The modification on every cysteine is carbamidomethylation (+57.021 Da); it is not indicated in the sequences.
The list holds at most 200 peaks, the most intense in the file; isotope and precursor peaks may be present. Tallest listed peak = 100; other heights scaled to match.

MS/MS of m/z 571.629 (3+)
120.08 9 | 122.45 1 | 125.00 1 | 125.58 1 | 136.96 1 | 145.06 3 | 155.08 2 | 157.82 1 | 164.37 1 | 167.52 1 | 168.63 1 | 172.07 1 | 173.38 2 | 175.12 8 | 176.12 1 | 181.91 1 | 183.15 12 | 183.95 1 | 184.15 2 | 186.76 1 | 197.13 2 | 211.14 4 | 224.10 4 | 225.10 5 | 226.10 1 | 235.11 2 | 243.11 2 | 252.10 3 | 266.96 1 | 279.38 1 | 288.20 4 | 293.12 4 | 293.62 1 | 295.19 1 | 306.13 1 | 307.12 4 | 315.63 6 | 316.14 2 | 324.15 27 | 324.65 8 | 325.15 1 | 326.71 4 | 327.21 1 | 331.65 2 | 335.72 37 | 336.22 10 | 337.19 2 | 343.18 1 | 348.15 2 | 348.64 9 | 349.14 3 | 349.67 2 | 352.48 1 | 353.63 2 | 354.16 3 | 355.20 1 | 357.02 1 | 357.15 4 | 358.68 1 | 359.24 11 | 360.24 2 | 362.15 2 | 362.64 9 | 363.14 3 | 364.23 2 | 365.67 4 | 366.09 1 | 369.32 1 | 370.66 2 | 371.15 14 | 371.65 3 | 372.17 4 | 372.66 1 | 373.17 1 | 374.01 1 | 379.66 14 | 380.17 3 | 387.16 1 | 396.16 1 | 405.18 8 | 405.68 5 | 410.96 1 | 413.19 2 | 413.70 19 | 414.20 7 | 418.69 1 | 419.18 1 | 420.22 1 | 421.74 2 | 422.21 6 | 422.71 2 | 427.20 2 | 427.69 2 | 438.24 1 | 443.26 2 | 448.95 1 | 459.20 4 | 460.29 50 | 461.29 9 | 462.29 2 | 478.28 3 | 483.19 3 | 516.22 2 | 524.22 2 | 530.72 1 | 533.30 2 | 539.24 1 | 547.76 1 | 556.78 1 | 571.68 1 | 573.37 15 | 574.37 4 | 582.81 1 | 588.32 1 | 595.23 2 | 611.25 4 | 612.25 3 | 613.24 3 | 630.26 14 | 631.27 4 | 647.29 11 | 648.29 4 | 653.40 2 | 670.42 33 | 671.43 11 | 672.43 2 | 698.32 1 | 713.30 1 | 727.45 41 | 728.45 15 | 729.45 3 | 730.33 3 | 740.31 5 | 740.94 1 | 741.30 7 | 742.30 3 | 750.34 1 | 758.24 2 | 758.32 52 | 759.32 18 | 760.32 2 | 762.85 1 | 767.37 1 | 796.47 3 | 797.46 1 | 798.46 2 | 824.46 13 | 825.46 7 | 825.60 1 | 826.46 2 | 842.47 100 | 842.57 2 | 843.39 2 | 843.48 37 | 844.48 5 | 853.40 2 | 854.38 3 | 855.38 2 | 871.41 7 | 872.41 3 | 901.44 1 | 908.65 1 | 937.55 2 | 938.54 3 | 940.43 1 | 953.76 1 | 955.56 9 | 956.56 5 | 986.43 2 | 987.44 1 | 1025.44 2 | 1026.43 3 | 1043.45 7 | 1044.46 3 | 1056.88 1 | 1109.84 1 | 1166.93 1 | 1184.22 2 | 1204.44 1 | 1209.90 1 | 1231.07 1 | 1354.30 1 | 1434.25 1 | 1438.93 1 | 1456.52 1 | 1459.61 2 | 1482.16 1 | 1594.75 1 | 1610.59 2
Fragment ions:
- y1 +R, 175.12
- y2 +L, 288.20
- y3 +A, 359.24
- y4 +T, 460.29
- y5 +I, 573.37
- y6 +P, 670.42
- y6^2+, 335.72
- y7 +G, 727.45
- y7^2+, 364.23
- y8 +D, 842.47
- y8^2+, 421.74
- y9 +L, 955.56
- y9^2+, 478.28
- b2 +FS, 235.11
- b3 +H, 372.17
- b4 +S, 459.20
- b5 +G, 516.22
- b6 +N, 630.26
- b6^2+, 315.63
- b7 +Q, 758.32
- b7^2+, 379.66
- b8 +L, 871.41
- b9 +D, 986.43
- b10 +G, 1043.45
- y4-NH3, 443.26
- y6-NH3, 653.40
- y6-H2O^2+, 326.71
- y8-H2O, 824.46
- y9-H2O, 937.55
- y9-NH3, 938.54
- y10-H2O^2+, 533.30
- b3-H2O, 354.16
- b6-NH3, 613.24
- b6-NH3^2+, 307.12
- b7-H2O, 740.31
- b7-NH3, 741.30
- b7-H2O^2+, 370.66
- b7-NH3^2+, 371.15
- b8-H2O, 853.40
- b8-NH3, 854.38
- b8-H2O^2+, 427.20
- b8-NH3^2+, 427.69
- b10-H2O, 1025.44
- b10-NH3, 1026.43
- a7, 730.33
- internal SG, 145.06
- internal GP, 155.08
- internal GN, 172.07
- internal PI-CO, 183.15
- internal PI, 211.14
- internal SH, 225.10
- internal NQ, 243.11
- internal SGNQ, 387.16
- internal HSGN, 396.16
- internal QLDG, 414.20
- immonium F, 120.08
- y1 iso1, 176.12
- internal PI-CO iso1, 184.15
- internal SH iso1, 226.10
- b6^2+ iso1, 316.14
- y6-H2O^2+ iso1, 327.21
- y6^2+ iso1, 336.22
- y3 iso1, 360.24
- b7-NH3^2+ iso1, 371.65
- b3 iso1, 373.17
- b7^2+ iso1, 380.17
- y4 iso1, 461.29
- y4 iso2, 462.29
- y5 iso1, 574.37
- b6 iso1, 631.27
- y6 iso1, 671.43
- y6 iso2, 672.43
- y7 iso1, 728.45
- y7 iso2, 729.45
- b7-NH3 iso1, 742.30
- b7 iso1, 759.32
- b7 iso2, 760.32
- y8-H2O iso1, 825.46
- y8 iso1, 843.48
- y8 iso2, 844.48
- b8-NH3 iso1, 855.38
- b8 iso1, 872.41
- y9 iso1, 956.56
- b9 iso1, 987.44
- b10 iso1, 1044.46
Interpretation: FSHSGNQLDGPITALR 99%
Formula: C74H117N23O24
Monoisotopic mass: 1711.8642 Da
Explained intensity: 74%
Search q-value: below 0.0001

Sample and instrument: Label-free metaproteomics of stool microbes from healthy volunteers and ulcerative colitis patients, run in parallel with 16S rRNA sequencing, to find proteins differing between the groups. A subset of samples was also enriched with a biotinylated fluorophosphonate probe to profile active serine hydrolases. The digestion used trypsin. Run on Orbitrap Fusion, fragmented with HCD.